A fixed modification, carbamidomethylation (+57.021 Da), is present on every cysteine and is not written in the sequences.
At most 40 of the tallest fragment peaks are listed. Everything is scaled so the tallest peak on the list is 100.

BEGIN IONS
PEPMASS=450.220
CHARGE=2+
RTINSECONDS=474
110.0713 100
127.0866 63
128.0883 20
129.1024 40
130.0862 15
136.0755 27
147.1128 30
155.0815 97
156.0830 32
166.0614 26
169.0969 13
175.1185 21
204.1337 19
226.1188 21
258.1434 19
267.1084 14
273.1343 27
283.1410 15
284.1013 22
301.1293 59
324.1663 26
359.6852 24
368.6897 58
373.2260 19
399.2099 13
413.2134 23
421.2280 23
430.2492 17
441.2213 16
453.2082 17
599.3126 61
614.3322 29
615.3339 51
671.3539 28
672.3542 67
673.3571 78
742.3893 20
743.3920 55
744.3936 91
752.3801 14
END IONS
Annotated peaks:
- imm H, 110.0713
- y5, 599.3126
- b2, 301.1293
- y6^2+, 368.6897
- y1-18, 129.1024
- y1, 147.1128
- imm Y, 136.0755
- a2, 273.1343
- HSV internal, 324.1663
- y6-18^2+, 359.6852
- y3, 413.2134
- y2-18, 258.1434
- SVHE internal, 453.2082
- y1-17, 130.0862
Potential peptides:
* YHSVHEK (95%)
Modifications: none | Explained intensity: 37% | Cleavages seen: 4 of 6 | Species: Bos taurus | Neutral mass: 898.425 Da | Peptide ends: one end was not made by the enzyme

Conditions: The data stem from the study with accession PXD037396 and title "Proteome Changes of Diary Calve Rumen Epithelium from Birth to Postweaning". In terms of species, the sample is from Bos taurus. Recorded for this sample: strain: Holstein; material: rumen epithelium. The enzyme used for digestion was trypsin. Fragmentation by HCD; spectra measured on Q Exactive HF.